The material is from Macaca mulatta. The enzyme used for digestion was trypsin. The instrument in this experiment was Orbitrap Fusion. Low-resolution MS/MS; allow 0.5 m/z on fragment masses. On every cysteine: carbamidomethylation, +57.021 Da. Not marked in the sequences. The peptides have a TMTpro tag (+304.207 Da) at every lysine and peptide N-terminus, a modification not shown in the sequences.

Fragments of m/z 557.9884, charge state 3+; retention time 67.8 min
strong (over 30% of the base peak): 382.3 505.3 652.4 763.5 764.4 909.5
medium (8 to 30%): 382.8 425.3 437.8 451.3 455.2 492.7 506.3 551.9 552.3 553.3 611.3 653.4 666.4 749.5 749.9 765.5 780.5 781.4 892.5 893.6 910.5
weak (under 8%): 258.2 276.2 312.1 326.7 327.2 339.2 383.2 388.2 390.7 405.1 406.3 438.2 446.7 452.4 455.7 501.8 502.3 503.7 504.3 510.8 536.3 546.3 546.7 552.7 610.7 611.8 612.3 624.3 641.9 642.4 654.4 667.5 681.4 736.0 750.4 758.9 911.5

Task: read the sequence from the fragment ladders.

Neutral precursor mass: 1670.943 Da, from m/z 557.9884 at charge 3+.

y-ion ladder, read starting at the C-terminus, from H2O plus a proton (19.018):
y2 312.1: +293.1 = possibly H + R (order not shown)
y3 425.3: +113.2 = L/I
y4 553.3: +128.0 = Q
y5 666.4: +113.1 = L/I
y6 763.5: +97.1 = P
y7 892.5: +129.0 = E
Gap from the last y ion to MH+: 779.5 = a gap (residues unknown)

From the N-terminus, the b series, with one proton (1.007) as its origin:
b1 406.3: +405.3 = T with the terminal +304.21
b2 505.3: +99.0 = V
b3 652.4: +147.1 = F
b4 780.5: +128.1 = Q
b5 909.5: +129.0 = E

Together the steps give TVFQEPLQL[293.1 Da], with each open stretch written as its mass. Leu and Ile weigh the same, so both are written L.

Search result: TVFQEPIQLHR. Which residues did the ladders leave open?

Gap 293.1 -> HR (293.160)
The whole peptide comes to 1670.943 Da, against 1670.943 measured.

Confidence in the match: 0.99
Ions assigned: 312.1 (y2+), 382.3 (y6++), 406.3 (b1+), 425.3 (y3+), 437.8 (y7-H2O++), 455.2 (b5++), 503.7 (b6++), 505.3 (b2+), 506.3 (b2+ 13C), 510.8 (y8++), 536.3 (y4-NH3+), 552.3 (p-H2O+++), 553.3 (y4+), 652.4 (b3+), 653.4 (b3+ 13C), 666.4 (y5+), 667.5 (y5+ 13C), 749.5 (b10++), 763.5 (y6+), 764.4 (y6+ 13C), 780.5 (b4+), 781.4 (b4+ 13C), 892.5 (y7+), 893.6 (y7+ 13C), 909.5 (b5+), 910.5 (b5+ 13C)